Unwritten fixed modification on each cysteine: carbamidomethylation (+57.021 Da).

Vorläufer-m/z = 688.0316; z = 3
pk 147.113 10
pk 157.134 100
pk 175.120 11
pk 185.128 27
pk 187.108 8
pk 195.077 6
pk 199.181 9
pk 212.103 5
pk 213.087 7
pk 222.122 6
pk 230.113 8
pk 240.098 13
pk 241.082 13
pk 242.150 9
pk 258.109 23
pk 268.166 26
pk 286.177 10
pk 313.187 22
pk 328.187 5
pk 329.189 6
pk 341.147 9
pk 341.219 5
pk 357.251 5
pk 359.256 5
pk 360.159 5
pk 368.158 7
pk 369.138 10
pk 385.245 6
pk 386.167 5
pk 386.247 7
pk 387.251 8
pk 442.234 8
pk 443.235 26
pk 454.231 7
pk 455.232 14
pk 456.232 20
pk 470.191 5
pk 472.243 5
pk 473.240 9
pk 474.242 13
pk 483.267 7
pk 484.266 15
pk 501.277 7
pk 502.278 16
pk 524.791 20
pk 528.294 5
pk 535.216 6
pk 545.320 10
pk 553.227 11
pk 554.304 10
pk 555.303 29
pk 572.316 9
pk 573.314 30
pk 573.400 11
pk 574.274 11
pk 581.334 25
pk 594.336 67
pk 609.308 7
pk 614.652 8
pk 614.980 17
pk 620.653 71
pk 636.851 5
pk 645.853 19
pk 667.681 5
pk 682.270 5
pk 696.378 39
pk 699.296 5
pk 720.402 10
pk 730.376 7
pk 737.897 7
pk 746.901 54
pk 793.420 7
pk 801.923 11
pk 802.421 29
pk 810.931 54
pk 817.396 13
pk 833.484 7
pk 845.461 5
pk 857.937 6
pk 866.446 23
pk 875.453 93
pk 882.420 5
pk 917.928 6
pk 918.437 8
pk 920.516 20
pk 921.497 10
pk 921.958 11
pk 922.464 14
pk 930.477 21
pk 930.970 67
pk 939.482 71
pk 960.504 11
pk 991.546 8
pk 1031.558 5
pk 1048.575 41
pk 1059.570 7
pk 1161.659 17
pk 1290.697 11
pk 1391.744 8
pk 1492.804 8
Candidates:
  AIQEQTTELGASLQRSTTK, 0.99
Modifications: none | Molecular formula: C85H148N26O33 | Share of listed intensity explained: 55% | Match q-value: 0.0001 | Source protein: Phasin (EHO51_11720, A0A3G8M5S1) | Measured neutral mass: 2061.073 Da
Fragment matches: y(1) = 147.11, a(2) = 157.13, b(2) = 185.13, internal QT-H2O = 212.10, internal QT = 230.11, internal QE-H2O = 240.10, internal IQ = 242.15, internal QE = 258.11, b(3) = 313.19, internal QEQ-H2O = 368.16, internal QEQ = 386.17, b(4) = 442.23, y(10)++ = 524.79, y(11)++ = 581.33, y(12)-H2O++ = 636.85, y(12)++ = 645.85, y(13)++ = 696.38, y(6) = 720.40, y(14)-H2O++ = 737.90, y(14)++ = 746.90, y(15)-H2O++ = 801.92, y(15)-NH3++ = 802.42, y(15)++ = 810.93, y(7) = 833.48, y(16)-H2O++ = 866.45, y(16)++ = 875.45, y(8) = 920.52, y(17)-H2O++ = 930.48, y(17)-NH3++ = 930.97, y(17)++ = 939.48, y(9) = 991.55, y(10) = 1048.58, y(11) = 1161.66, y(12) = 1290.70, y(13) = 1391.74, y(14) = 1492.80

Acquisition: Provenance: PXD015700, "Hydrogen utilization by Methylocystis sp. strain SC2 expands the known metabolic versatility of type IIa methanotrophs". Organism of origin: Methylocystis hydrogenophila. Proteolysis: trypsin. MS used: Q Exactive.